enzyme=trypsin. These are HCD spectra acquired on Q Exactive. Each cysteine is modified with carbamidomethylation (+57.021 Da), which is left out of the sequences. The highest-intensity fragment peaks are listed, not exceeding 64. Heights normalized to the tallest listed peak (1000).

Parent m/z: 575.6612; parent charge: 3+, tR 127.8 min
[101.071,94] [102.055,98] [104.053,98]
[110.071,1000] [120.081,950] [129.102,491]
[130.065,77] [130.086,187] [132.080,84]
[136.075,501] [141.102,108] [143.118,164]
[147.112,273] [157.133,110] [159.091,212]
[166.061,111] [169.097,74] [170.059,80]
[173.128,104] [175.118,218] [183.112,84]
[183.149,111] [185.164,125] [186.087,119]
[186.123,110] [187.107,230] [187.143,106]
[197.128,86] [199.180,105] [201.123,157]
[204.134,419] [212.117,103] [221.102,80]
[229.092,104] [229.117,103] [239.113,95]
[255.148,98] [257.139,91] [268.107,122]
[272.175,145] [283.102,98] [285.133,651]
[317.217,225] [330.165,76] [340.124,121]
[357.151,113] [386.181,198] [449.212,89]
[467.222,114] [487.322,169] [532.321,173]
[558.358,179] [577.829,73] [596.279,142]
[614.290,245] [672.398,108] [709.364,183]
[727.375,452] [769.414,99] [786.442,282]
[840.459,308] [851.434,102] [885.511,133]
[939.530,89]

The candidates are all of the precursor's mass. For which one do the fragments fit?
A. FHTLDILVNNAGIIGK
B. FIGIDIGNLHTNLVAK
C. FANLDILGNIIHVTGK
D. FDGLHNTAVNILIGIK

Answer: A, FHTLDILVNNAGIIGK. Matching the b and y ions to the spectrum gives 14 for A, 2 for B, 2 for C and 2 for D.

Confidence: very high, 99%
Interpreted peaks: 110.071: imm(H) | 120.081: imm(F) | 285.133: b2+ | 129.102: y1-H2O+ | 727.375: b6+ | 204.134: y2+ | 840.459: b7+ | 786.442: y8+ | 147.112: y1+ | 614.290: b5+ | 187.107: y2-NH3+ | 317.217: y3+ | 386.181: b3+ | 130.086: y1-NH3+ | 709.364: b6-H2O+ | 558.358: y6+ | 487.322: y5+ | 201.123: internal-LD-CO | 596.279: b5-H2O+ | 885.511: y9+ | 186.087: internal-NA | 467.222: internal-HTLD | 357.151: internal-NNAG | 186.123: y2-H2O+ | 672.398: y7+ | 229.092: internal-NN | 229.117: internal-LD | 769.414: y8-NH3+ | 239.113: internal-HT | 257.139: a2+ | 939.530: b8+ | 221.102: internal-HT-H2O | 330.165: internal-TLD